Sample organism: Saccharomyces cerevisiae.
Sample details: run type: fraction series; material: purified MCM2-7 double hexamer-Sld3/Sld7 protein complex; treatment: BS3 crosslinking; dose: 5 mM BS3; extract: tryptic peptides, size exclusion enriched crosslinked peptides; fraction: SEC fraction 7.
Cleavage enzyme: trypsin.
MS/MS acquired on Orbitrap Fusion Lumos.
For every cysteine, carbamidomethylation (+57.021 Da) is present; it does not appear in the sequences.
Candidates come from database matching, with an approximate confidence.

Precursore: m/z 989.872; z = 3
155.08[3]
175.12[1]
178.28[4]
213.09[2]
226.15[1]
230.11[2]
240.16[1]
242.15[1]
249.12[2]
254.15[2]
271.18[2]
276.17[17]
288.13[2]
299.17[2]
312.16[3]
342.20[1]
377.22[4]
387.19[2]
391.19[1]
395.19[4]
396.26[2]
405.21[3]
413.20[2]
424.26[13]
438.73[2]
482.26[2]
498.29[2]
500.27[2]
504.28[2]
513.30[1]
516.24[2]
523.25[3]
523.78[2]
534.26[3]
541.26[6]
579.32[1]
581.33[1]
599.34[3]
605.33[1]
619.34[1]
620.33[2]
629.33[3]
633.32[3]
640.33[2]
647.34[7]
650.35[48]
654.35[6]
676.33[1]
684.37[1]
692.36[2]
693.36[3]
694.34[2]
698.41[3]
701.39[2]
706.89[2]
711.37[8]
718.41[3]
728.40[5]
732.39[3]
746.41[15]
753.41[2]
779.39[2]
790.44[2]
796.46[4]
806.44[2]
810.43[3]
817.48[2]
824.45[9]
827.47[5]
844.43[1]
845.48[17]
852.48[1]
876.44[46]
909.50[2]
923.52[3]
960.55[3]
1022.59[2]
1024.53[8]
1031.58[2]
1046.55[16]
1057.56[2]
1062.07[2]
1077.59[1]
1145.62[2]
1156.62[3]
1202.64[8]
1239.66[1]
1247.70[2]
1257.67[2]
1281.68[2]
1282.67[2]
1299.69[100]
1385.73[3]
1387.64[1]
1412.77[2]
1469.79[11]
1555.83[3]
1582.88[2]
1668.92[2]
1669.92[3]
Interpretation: FTGVEIVVPDVTQLGLPGVK(ac)PSSTLDTR, 90%
Chemical formula: C133H219N33O43; Calculated monoisotopic mass: 2966.5965 Da; Intensity explained: 79%; Backbone bonds with an ion: 24 of 27; From protein: DNA replication licensing factor MCM6 (MCM6, P53091); Position in protein: 397-424; Order taken from the database: F1-T2, G3-V4, P9-D10
Fragment assignments: internal PG 155.08, y(1) 175.12, internal PD 213.09, internal TQ 230.11, internal QL 242.15, b(2) 249.12, internal PGV 254.15, y(2) 276.17, b(3)-H2O 288.13, internal QLG 299.17, internal VPD 312.16, internal VEI 342.20, a(4) 377.22, internal TGVE 387.19, y(3) 391.19, b(4) 405.21, internal PDVT 413.20, internal PGVK(ac) 424.26, y(8)++ 438.73, y(4) 504.28, b(5)-H2O 516.24, y(9)++ 523.78, b(5) 534.26, internal PDVTQ 541.26, y(5) 605.33, a(6) 619.34, b(6)-H2O 629.33, b(6) 647.34, y(12)++ 650.35, internal PDVTQL 654.35, y(6) 692.36, y(13)++ 706.89, a(7) 718.41, b(7)-H2O 728.40, b(7) 746.41, y(7) 779.39, a(8) 817.48, b(8)-H2O 827.47, b(8) 845.48, y(8) 876.44, y(9) 1046.55, b(10) 1057.56, y(20)++ 1062.07, y(10) 1145.62, b(11) 1156.62, y(11) 1202.64, b(12)-H2O 1239.66, b(12) 1257.67, y(12)-H2O 1281.68, y(12)-NH3 1282.67, y(12) 1299.69, b(13) 1385.73, y(13) 1412.77, y(14) 1469.79, b(15) 1555.83, y(15) 1582.88, b(16) 1668.92, b(16) 13C 1669.92